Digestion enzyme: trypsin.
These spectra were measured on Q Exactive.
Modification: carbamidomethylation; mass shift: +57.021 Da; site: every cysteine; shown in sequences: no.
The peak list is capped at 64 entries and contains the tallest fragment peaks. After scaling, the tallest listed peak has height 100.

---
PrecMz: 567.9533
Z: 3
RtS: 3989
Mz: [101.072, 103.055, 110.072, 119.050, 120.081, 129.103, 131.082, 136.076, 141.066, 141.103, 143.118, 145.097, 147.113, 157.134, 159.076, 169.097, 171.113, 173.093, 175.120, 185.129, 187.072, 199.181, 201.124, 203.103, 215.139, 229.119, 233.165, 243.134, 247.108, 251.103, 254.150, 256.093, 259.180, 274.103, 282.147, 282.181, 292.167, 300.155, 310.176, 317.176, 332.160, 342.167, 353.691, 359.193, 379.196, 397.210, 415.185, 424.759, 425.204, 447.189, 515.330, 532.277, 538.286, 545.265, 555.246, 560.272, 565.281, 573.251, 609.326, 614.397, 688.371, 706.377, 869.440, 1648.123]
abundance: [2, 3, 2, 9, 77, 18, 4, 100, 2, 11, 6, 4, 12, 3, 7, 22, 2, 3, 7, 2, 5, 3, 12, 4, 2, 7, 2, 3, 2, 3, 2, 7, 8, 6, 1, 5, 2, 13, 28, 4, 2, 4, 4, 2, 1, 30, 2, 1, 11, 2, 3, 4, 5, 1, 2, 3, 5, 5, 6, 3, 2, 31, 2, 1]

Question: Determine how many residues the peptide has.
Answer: Residues: 15.

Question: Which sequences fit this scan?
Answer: ASDIEGIFYPAIDYK (prob. 99%)

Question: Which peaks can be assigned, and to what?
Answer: Imm-F (120.081), y1-H2O (129.103), a2 (131.082), Imm-Y (136.076), b2-H2O (141.066), int PA-CO (141.103), int GI-CO (143.118), y1 (147.113), int AI-CO (157.134), b2 (159.076), int PA (169.097), int GI (171.113), int AI (185.129), int EG (187.072), int DI-CO (201.124), int IE-CO (215.139), int DI (229.119), int IE (243.134), b3-H2O (256.093), b3 (274.103), int IEG-H2O (282.147), int PAI (282.181), y2-H2O (292.167), int IEG (300.155), y2 (310.176), int YPA (332.160), y6^2 (353.691), int PAID (397.210), int DIEG (415.185), y3 (425.204), y4 (538.286), b6-H2O (555.246), int PAIDY (560.272), b6 (573.251), y5 (609.326), y6-H2O (688.371), y6 (706.377), y7 (869.440)

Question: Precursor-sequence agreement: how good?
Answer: With a calculated m/z of 567.9505, the error comes to +4.9 ppm.

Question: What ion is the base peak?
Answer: m/z: 136.076 | Ion: Imm-Y | Description: the immonium ion of tyrosine

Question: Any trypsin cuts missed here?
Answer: Missed sites: 0.

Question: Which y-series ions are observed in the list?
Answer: y1, y2, y3, y4, y5, y6 and y7.